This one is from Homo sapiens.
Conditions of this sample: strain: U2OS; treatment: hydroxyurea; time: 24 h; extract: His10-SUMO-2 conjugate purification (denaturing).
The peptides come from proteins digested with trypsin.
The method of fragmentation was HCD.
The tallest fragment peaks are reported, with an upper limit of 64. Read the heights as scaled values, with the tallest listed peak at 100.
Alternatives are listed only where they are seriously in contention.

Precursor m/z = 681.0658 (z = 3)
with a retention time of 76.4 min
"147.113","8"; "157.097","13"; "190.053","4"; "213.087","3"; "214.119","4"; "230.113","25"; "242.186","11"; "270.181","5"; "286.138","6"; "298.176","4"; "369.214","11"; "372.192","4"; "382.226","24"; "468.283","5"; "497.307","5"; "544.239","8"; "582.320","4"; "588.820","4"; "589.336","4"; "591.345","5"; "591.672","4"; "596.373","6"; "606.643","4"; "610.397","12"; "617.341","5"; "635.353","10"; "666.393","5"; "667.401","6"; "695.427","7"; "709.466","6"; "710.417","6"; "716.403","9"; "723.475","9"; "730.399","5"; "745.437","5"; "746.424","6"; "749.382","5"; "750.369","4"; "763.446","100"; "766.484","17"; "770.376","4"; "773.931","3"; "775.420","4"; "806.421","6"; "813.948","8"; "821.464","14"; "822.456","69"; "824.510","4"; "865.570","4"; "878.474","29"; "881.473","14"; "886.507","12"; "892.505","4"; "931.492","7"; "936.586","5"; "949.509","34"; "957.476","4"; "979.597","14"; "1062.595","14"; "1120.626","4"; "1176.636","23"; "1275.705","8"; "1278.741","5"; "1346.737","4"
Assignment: [Carbamyl]-LLKPSLAVNLADPYRSLK
Confidence: 99%
Competing matches: -
Modifications: carbamylation on the N-terminus
Monoisotopic mass: 2040.1732 Da
Error: +1.2 ppm
Matched intensity: 68%
Bonds covered: 13 of 17
Protein: Transcription factor JunB (JUNB, P17275)
Organism: Homo sapiens
Observed mass: 2040.176 Da
Ions assigned: y1 (147.11), b1 (157.10), DP internal (213.09), VN internal (214.12), a2 (242.19), b2 (270.18), PSL internal (298.18), PSLA internal (369.21), y6++ (382.23), PSLAV internal (468.28), PSLAVN internal (582.32), y10++ (588.82), PYRSL internal (617.34), y5 (666.39), y6-H2O (745.44), y6-NH3 (746.42), y6 (763.45), b7 (766.48), y14++ (773.93), y15-NH3++ (813.95), y15++ (822.46), y7 (878.47), y16++ (886.51), y8-H2O (931.49), y8 (949.51), b9 (979.60), y9 (1062.60), y10 (1176.64), y11 (1275.71), b12 (1278.74), y12 (1346.74)